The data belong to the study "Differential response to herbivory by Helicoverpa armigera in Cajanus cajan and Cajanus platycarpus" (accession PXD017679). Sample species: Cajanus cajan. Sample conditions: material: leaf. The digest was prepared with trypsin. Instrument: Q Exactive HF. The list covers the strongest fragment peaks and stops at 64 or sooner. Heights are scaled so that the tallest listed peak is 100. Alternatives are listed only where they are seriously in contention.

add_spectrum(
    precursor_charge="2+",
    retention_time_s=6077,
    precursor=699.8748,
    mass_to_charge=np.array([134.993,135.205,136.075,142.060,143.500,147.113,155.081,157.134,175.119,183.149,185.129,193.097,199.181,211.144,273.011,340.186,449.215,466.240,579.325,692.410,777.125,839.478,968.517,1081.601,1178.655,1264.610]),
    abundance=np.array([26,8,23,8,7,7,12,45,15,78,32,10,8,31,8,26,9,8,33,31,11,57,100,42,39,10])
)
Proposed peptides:
1. GYPIEFLIQYR (confidence 99%)
Chemical formula: C68H99N15O17
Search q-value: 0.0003
Taxon: Cajanus cajan
Measured neutral mass: 1397.735 Da
Order not shown by the fragments: G1-Y2, Q9-Y10
Ion assignments: 968.517 = y7, 183.149 = int PI-28, 839.478 = y6, 1081.601 = y8, 1178.655 = y9, 579.325 = y4, 211.144 = int PI, 692.410 = y5, 340.186 = int PIE, 136.075 = immonium Y, 175.119 = y1, 193.097 = a2, 449.215 = y3-17, 466.240 = y3